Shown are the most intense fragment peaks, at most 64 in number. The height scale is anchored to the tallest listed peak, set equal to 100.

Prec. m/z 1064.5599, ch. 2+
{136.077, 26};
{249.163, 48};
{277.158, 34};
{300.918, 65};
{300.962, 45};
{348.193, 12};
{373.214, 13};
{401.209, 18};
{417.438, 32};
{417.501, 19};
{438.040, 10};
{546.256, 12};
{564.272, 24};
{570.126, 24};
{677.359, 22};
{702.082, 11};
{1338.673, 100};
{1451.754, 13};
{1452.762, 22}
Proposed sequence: YIATDILPDIFEENFISK
Confidence in the match: probable, 90%
Other contenders: none
PTMs: none; Elemental formula: C100H150N20O31; Precursor mass error: +13.0 ppm; Matched intensity: 60%; Cleavages seen: 5 of 17; From protein: HD domain-containing protein (KII88_01780, A0AB35FXA0); Protein positions: 180-197; Organism: Leuconostoc gelidum; Measured neutral mass: 2127.105 Da; Order not fixed by the main ion series: Y1-I2, T4-D5, P8-K18
Peak annotations: y11+ at 1338.67, y12+ at 1451.75, b2+ at 277.16, b3+ at 348.19, b5+ at 564.27, b6+ at 677.36, b5-H2O+ at 546.26, a2+ at 249.16, int IATD at 401.21, imm Y at 136.08, y12+ iso1 at 1452.76

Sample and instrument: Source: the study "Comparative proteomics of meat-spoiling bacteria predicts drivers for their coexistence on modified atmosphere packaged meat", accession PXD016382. Conditions of this sample: material: bacterial cells; medium: meat simulation medium; time: exponential growth phase. Digestion was done with trypsin. Fragmentation: HCD; instrument: Q Exactive HF-X.